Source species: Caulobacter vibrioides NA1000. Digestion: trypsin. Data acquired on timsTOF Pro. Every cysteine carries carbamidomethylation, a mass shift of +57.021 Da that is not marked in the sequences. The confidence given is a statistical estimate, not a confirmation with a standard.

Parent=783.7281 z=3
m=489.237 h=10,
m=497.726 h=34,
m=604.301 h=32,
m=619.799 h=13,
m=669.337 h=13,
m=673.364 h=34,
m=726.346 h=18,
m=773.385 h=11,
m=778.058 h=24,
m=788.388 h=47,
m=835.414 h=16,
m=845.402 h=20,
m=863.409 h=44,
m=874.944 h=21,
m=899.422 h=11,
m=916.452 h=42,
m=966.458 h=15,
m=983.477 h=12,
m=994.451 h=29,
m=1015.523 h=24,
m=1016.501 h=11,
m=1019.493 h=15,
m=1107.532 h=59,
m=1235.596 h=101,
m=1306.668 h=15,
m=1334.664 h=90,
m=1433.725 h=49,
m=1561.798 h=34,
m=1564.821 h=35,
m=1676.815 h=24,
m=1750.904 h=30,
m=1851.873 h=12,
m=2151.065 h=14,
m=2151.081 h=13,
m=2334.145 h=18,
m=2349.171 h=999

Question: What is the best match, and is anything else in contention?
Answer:
#1 DRAPQASHMLQVVQDALAENR [high, 99%]

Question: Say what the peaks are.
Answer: 489.237 (y4); 673.364 (y6 +AL); 788.388 (y7 +D); 916.452 (y8 +Q); 1015.523 (y9 +V); 726.346 (b7); 863.409 (b8 +H); 994.451 (b9 +M); 497.726 (b9++); 1107.532 (b10 +L); 1235.596 (b11 +Q); 1334.664 (b12 +V); 1433.725 (b13 +V); 1561.798 (b14 +Q); 1676.815 (b15 +D); 899.422 (y8-NH3); 845.402 (b8-H2O); 835.414 (a8); 966.458 (a9); 1306.668 (a12); 778.058 (prec-NH3+++); 2349.171 (prec)

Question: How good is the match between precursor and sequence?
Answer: That is an error of -1.3 ppm, since the calculated m/z is 783.7291.